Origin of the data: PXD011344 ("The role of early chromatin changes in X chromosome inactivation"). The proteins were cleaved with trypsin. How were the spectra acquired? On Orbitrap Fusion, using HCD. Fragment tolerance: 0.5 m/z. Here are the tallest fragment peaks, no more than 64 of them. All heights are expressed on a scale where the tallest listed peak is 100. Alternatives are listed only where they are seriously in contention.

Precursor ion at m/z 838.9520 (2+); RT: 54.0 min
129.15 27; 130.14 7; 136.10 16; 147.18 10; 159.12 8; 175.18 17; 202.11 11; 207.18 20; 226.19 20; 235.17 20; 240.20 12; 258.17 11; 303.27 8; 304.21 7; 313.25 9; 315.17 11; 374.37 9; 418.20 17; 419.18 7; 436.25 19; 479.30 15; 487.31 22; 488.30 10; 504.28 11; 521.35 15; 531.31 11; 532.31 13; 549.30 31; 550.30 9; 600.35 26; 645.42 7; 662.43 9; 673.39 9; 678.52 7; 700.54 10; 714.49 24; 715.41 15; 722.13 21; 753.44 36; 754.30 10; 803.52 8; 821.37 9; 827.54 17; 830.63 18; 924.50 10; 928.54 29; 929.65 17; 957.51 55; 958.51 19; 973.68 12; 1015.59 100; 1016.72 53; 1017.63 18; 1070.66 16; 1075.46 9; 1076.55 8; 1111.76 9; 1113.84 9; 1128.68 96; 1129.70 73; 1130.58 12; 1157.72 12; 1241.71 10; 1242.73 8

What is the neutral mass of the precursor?
Taking the proton mass 1.00728 off the m/z and then multiplying by 2 gives 1675.889 Da.

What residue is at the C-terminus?
Arginine, written R.

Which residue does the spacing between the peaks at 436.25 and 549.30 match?
The two peaks differ by 113.05; this matches leucine or isoleucine (L/I), residue mass 113.08.

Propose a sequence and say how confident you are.
SFSNIISTLNPEAKR 0.99

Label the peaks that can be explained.
175.18 -> y1, 207.18 -> a2, 235.17 -> b2, 303.27 -> y2, 374.37 -> y3, 418.20 -> b4-H2O, 436.25 -> b4, 521.35 -> a5, 531.31 -> b5-H2O, 532.31 -> b5-NH3, 549.30 -> b5, 550.30 -> b5 isotope, 600.35 -> y5, 645.42 -> b6-NH3, 662.43 -> b6, 678.52 -> y12 2+, 714.49 -> y6, 722.13 -> y13 2+, 827.54 -> y7, 928.54 -> y8, 929.65 -> y8 isotope, 1015.59 -> y9, 1016.72 -> y9 isotope, 1128.68 -> y10, 1129.70 -> y10 isotope, 1157.72 -> b11-NH3, 1241.71 -> y11, 1242.73 -> y11 isotope

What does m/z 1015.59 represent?
The m/z 1015.59 peak is y9, meaning the last 9 residues (STLNPEAKR), charge 1+.

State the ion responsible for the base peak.
The annotation at m/z 1015.59 is y9, which stands for the last 9 residues (STLNPEAKR), charge 1+.